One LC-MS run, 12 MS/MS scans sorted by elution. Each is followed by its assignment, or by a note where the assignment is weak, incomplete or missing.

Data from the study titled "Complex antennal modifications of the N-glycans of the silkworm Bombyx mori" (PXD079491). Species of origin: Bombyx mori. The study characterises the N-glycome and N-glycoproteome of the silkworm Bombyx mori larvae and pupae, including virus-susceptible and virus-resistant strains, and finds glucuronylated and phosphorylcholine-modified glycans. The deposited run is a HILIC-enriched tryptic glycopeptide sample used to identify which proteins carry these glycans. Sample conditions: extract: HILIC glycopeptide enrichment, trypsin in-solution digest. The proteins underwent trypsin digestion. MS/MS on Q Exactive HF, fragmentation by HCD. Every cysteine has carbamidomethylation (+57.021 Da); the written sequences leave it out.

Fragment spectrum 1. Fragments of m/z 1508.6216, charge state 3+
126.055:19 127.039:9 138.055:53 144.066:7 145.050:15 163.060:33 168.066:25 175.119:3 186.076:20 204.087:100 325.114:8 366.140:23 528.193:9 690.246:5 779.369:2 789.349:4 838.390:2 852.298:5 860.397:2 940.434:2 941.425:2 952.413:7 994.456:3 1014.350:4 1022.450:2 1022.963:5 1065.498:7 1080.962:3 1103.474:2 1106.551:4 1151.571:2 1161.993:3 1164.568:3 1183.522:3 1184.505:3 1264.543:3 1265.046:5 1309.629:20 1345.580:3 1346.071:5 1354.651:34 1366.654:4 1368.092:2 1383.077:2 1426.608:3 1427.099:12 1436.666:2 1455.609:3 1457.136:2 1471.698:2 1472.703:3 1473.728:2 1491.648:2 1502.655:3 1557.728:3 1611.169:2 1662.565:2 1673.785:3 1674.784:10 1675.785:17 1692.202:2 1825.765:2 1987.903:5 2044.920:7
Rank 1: none found

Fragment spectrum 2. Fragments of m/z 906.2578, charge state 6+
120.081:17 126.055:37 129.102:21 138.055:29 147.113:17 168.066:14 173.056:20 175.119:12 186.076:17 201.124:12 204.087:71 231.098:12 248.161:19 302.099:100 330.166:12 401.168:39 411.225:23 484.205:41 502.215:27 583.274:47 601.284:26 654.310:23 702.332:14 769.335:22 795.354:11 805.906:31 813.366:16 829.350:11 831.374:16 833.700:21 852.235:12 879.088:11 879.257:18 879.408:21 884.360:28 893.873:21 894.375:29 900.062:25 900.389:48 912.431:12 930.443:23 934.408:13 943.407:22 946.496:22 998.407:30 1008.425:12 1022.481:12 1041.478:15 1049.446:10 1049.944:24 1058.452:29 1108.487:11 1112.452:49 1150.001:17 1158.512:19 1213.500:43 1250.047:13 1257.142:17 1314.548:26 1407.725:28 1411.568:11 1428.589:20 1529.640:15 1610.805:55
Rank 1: not identified
Seems to contain ions of: DGEVTVTEVEQTNTTNNDDGGEYTK, 3+, precursor 906.06. Ions: y1+ 147.113, b2+ 173.056, y2+ 248.161, b3+ 302.099, b4+ 401.168, y3+ 411.225, b5+ 502.215, b6+ 601.284, y6+ 654.310, b7+ 702.332, y7+ 769.335, b8+ 831.374, y8+ 884.360, b9+ 930.443, y9+ 998.407, y10+ 1112.452, y11+ 1213.500, y12+ 1314.548, y13+ 1428.589, y14+ 1529.640

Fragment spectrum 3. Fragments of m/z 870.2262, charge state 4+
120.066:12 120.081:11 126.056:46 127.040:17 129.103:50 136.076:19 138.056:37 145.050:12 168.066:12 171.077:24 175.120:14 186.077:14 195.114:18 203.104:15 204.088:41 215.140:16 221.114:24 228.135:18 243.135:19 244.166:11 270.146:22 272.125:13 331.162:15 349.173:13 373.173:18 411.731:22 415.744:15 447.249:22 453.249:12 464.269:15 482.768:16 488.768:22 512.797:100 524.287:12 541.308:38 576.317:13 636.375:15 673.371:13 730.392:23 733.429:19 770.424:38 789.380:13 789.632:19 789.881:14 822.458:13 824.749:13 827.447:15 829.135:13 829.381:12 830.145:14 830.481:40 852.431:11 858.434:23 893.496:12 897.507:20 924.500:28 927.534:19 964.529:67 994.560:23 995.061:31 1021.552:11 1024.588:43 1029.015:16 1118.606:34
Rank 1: not identified

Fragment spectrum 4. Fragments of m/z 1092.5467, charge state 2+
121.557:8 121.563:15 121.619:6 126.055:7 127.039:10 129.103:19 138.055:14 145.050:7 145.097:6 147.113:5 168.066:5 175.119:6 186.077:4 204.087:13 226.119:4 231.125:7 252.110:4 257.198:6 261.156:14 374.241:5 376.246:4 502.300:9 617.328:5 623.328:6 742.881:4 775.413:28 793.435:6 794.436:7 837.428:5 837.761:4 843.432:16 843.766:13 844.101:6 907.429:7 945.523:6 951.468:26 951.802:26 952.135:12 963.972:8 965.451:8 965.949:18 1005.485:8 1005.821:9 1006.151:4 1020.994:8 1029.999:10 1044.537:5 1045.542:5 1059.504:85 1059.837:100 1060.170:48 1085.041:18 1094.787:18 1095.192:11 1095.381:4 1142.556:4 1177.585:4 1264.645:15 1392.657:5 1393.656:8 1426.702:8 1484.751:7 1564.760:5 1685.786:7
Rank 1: KKHNDAVSEMGEQLDQLNK (confidence 90%)
Matched intensity: 11%; Residues the ladder does not order: H3-D5, A6-V7, S8-M10, G11-L14
Peaks accounted for:
  129.103 y1-H2O+
  147.113 y1+
  257.198 b2+
  261.156 y2+
  374.241 y3+
  376.246 b3-H2O+
  502.300 y4+
  617.328 y5+
  623.328 b5+
  793.435 b7+
  1044.537 y9+
  1045.542 y9+ M+1

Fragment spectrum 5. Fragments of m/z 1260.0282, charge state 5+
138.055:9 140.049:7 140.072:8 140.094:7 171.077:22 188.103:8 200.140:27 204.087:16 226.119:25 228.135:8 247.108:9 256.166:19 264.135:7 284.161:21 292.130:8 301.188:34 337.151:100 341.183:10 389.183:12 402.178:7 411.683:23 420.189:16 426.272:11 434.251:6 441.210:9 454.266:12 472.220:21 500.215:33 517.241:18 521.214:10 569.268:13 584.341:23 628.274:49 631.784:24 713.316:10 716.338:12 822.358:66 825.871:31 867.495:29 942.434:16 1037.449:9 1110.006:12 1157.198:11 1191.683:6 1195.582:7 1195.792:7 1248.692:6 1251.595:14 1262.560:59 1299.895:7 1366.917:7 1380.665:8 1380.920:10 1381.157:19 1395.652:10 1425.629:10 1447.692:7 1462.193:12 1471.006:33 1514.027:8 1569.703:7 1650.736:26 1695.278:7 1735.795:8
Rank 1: no peptide assigned

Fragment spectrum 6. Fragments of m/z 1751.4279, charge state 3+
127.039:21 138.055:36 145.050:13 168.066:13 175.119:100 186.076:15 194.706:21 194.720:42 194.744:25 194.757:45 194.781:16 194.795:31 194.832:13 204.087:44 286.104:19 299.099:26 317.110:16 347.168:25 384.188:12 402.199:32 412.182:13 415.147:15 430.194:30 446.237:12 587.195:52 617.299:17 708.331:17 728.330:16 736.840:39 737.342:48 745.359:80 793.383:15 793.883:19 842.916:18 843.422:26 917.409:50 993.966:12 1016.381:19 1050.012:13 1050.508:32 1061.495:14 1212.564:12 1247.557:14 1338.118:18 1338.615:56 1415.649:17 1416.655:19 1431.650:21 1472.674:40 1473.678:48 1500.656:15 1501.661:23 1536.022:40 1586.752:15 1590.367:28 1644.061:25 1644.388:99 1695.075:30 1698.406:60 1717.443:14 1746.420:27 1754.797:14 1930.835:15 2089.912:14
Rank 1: unassigned

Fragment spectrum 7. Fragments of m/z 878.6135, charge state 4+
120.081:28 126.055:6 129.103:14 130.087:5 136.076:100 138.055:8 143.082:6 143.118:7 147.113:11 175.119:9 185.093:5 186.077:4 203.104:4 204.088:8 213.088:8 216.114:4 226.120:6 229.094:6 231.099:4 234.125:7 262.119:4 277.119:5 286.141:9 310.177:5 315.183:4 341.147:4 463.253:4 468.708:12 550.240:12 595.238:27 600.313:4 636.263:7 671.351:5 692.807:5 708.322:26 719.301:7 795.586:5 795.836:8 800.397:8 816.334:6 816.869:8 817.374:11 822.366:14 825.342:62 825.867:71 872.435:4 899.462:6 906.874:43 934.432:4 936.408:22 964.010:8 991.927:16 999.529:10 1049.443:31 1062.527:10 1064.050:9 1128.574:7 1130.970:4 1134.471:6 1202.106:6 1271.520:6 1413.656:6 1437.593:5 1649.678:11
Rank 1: not identified
Seems to contain ions of: ETFEEAGLRPQDVVYVEAHGTGTK, 3+, precursor 878.44. Ions: y1+ 147.113, b2+ 231.099, y5+ 463.253, y6+ 600.313, y7+ 671.351, y9+ 899.462, y10+ 1062.527

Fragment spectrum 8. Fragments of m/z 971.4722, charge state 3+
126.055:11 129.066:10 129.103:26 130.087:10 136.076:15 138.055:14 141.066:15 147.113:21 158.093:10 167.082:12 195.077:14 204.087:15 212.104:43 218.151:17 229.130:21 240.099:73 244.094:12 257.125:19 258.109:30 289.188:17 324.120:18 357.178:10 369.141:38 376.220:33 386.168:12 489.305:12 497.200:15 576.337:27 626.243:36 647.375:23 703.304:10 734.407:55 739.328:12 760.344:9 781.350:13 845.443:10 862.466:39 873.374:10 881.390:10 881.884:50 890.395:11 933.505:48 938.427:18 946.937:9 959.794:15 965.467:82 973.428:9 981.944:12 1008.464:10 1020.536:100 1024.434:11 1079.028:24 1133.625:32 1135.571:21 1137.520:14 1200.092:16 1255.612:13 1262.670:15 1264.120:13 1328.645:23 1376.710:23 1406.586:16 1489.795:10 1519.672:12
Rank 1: FGGNPNDVTISGCSAGSASIDLLTTSTAAK (confidence 60%)
Peaks accounted for:
  129.103 y1-H2O+
  130.087 y1-NH3+
  147.113 y1+
  218.151 y2+
  289.188 y3+
  965.467 p-H2O+++

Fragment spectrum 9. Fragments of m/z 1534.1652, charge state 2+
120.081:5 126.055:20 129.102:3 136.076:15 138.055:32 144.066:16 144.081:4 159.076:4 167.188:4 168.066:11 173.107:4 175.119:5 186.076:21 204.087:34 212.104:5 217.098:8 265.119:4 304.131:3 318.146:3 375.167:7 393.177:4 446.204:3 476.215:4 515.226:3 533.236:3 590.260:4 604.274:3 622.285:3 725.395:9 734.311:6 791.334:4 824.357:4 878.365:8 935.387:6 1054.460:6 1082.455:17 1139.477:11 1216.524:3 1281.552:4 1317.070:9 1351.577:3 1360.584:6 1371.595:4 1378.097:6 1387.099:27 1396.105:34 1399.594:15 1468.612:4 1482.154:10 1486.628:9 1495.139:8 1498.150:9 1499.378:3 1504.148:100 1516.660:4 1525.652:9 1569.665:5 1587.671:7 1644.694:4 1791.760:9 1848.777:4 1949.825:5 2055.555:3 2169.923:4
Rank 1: none found

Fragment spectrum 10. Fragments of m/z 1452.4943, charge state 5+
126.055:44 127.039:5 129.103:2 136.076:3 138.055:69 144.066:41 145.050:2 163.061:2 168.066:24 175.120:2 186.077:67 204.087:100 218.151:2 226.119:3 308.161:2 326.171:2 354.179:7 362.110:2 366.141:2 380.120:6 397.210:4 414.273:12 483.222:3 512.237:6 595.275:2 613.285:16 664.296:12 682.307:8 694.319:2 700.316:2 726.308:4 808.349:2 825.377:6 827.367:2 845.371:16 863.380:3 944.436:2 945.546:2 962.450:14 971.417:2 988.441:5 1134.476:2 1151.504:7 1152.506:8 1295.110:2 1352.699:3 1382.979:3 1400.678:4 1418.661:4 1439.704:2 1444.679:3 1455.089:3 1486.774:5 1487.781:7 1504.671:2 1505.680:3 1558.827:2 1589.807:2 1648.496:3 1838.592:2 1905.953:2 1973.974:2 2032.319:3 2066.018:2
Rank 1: unassigned

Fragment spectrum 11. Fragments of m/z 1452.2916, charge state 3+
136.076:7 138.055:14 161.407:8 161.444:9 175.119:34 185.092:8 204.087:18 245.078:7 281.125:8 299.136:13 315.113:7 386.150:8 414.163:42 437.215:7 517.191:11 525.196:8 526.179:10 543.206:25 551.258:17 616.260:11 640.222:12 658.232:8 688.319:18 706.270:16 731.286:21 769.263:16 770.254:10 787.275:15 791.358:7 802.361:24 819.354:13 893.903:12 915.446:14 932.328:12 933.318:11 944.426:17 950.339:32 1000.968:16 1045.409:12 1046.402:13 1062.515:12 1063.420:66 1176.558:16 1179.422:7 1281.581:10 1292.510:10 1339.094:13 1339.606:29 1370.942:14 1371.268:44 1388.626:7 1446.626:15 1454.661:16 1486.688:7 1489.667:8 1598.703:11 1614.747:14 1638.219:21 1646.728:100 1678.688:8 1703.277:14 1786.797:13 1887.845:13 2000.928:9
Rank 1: EDPSNDEYLPGCAMVDSCSNILTGDQFYNFLNHNFDR (confidence 99%)
Matched intensity: 79%; Residues the ladder does not order: E1-D2, P3-N5, P10-C12, A13-M14, S17-I21, G24-D25, F27-Y28, F35-D36
Peaks accounted for:
  136.076 Imm-Y
  175.119 y1+
  185.092 int(PS)
  245.078 b2+
  281.125 int(PSN-H2O)
  299.136 int(PSN)
  315.113 int(PGC)
  386.150 int(PGCA)
  414.163 int(DPSN)
  437.215 y3+
  517.191 int(PGCAM)
  525.196 b5-H2O+
  526.179 b5-NH3+
  543.206 b5+
  551.258 y4+
  616.260 int(PGCAMV)
  640.222 b6-H2O+
  658.232 b6+
  688.319 y5+
  706.270 int(PSNDEY)
  769.263 b7-H2O+
  770.254 b7-NH3+
  787.275 b7+
  802.361 y6+
  893.903 y14++
  915.446 y7+
  932.328 b8-H2O+
  933.318 b8-NH3+
  944.426 y15++
  950.339 b8+
  1000.968 y16++
  1045.409 b9-H2O+
  1046.402 b9-NH3+
  1062.515 y8+
  1063.420 b9+
  1176.558 y9+
  1281.581 y21++
  1339.094 y22++
  1339.606 y22++ M+1
  1388.626 y23++
  1486.688 y11+
  1489.667 y25++
  1614.747 y12+
  1638.219 y28-NH3++
  1646.728 y28++
  1678.688 b15+
  1786.797 y14+
  1887.845 y15+
  2000.928 y16+

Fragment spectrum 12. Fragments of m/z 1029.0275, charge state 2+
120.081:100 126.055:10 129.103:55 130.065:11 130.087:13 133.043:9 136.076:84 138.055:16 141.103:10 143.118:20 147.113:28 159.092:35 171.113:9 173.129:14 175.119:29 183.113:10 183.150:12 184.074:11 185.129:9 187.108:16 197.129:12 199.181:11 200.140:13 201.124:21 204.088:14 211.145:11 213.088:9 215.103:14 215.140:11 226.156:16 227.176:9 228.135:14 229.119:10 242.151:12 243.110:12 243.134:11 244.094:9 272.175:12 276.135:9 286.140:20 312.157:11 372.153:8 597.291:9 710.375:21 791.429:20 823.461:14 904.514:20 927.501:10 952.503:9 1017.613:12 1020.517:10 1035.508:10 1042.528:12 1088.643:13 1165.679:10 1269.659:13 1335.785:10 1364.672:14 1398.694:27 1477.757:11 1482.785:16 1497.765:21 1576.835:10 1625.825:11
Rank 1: CDVTVEELFLELFDTVK (confidence 40%); else MQETLANHDFTKFHPLK (confidence 5%)
Peaks accounted for for the leading candidate:
  120.081 Imm-F
  129.103 y1-H2O+
  130.087 y1-NH3+
  133.043 a1+
  147.113 y1+
  791.429 y13++
  1020.517 p-NH3++
  1482.785 y12+